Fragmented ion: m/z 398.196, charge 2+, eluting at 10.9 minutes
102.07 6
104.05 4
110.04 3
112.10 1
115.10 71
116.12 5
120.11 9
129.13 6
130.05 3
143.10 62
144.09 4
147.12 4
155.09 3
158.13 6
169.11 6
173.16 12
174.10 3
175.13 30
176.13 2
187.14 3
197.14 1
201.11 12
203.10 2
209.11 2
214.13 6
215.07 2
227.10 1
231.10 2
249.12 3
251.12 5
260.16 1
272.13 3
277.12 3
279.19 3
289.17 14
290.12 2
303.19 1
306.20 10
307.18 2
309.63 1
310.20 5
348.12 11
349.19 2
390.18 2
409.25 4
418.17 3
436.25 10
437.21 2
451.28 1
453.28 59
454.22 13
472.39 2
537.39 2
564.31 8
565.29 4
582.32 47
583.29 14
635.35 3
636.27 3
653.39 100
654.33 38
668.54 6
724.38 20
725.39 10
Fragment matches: y1 +R = 175.13; y2 +M = 306.20; y3 +F = 453.28; y4 +E = 582.32; y5 +A = 653.39; y6 +A = 724.38; b2 +AA = 143.10; b3 +A = 214.13; y1-NH3 = 158.13; y2-NH3 = 289.17; y3-NH3 = 436.25; y4-H2O = 564.31; y5-H2O = 635.35; y5-NH3 = 636.27; a2 = 115.10; imm(M) = 104.05; imm(F) = 120.11; y3-NH3 13C = 437.21; y3 13C = 454.22; y4 13C = 583.29; y5 13C = 654.33; y6 13C = 725.39
Match: AAAEFMR
Match confidence: 99%
PTMs: none
Bond coverage: 6 of 6
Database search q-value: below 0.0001
Protein: Short-chain dehydrogenase/reductase SDR (Nmar_1043, A9A3K7)
Species: Nitrosopumilus maritimus
Measured neutral mass: 794.377 Da

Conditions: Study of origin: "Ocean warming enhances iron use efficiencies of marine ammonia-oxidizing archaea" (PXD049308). Sample organism: Nitrosopumilus maritimus SCM1. Sample details: strain: SCM1; material: whole cells; medium: trace metal clean medium with 1 mM ammonia. Enzymatic digestion was performed using trypsin. Mass spectrometer: Orbitrap Fusion. Fragment tolerance: 0.5 m/z.